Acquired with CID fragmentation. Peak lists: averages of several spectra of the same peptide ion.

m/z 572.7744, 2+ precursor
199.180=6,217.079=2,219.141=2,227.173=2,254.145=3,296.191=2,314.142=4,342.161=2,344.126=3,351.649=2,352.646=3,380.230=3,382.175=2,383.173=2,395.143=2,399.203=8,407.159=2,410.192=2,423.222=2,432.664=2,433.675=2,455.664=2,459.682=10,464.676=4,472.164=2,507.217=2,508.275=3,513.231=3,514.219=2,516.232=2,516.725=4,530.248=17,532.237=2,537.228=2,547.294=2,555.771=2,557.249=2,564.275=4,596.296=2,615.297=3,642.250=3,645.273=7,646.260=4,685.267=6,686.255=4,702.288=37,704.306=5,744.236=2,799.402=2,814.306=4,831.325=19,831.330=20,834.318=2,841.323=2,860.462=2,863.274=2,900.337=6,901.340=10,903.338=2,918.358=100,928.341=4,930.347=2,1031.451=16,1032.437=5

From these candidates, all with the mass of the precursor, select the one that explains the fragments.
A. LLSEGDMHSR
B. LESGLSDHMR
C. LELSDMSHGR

LLSEGDMHSR (A). b and y ions matched: 12 for A, 3 for B and 4 for C.

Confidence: very strong, 99%
Peaks accounted for: 199.180: a2; 217.079: SE internal; 227.173: b2; 296.191: b3-18; 314.142: y5-18(2+); 351.649: y6(2+); 382.175: y3-17; 399.203: y3; 407.159: y7-18(2+); 459.682: y8(2+); 507.217: y9-18(2+); 513.231: y4-17; 516.232: y9(2+); 530.248: y4; 615.297: b6; 645.273: y5; 685.267: y6-17; 702.288: y6; 814.306: y7-17; 831.330: y7; 900.337: y8-18; 901.340: y8-17; 918.358: y8; 1031.451: y9